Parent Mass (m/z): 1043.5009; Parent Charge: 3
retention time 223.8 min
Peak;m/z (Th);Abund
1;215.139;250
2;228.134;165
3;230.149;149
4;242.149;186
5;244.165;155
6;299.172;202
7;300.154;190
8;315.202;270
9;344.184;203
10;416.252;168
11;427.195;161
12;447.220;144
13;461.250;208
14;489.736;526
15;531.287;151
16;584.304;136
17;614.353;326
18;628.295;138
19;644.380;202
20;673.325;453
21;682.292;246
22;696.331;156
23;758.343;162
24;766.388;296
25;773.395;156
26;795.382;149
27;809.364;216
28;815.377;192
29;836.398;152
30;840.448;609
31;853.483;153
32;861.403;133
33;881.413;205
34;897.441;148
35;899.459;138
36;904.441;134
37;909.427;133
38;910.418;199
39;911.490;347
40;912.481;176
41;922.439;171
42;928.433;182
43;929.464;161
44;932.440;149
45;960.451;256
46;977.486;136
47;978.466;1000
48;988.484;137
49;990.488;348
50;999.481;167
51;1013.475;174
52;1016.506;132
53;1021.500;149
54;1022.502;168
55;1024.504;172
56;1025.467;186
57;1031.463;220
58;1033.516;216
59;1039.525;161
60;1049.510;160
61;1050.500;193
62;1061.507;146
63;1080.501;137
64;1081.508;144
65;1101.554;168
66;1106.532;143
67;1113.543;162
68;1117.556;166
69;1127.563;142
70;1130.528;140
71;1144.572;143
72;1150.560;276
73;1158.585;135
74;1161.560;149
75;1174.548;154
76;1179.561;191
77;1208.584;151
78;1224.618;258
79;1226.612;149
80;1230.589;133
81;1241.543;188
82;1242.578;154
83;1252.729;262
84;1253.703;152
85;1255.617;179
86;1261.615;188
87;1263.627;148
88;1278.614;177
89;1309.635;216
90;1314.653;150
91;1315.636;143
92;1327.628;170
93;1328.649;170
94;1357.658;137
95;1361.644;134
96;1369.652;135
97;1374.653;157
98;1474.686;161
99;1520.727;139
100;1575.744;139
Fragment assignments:
230.149	a2
242.149	int(LGA)
300.154	int(AEV)
315.202	y3
416.252	y4
447.220	int(AEVF)
584.304	y11²⁺
614.353	y6
628.295	b6-H2O
809.364	b7
840.448	y8
904.441	b8-H2O
911.490	y9
922.439	b8
1022.502	y10-NH3
1031.463	y18-NH3²⁺
1039.525	y10
1050.500	b10
1150.560	y11-NH3
1161.560	b11-H2O
1179.561	b11
1278.614	b12
1309.635	y12-H2O
1327.628	y12
1474.686	y13
1575.744	y14
Top candidate: (cam)-SITGTEYLGAEVFQTFC(cam)QQAPEPTTPAK
P(correct): 50%
Runners-up: SITGTE(cam)YLGAEVFQTFC(cam)QQAPEPTTPAK (10%)
The peaks do not settle the modification site.
Neutral mass: 3127.481 Da

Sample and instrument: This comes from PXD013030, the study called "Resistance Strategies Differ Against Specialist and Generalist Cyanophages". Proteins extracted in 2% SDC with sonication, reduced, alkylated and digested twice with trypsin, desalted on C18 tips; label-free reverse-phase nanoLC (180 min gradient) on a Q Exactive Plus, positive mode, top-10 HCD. Sample conditions: organism: Synechococcus; treatment: cyanophage infection. The digestion used trypsin. Frag. method: HCD.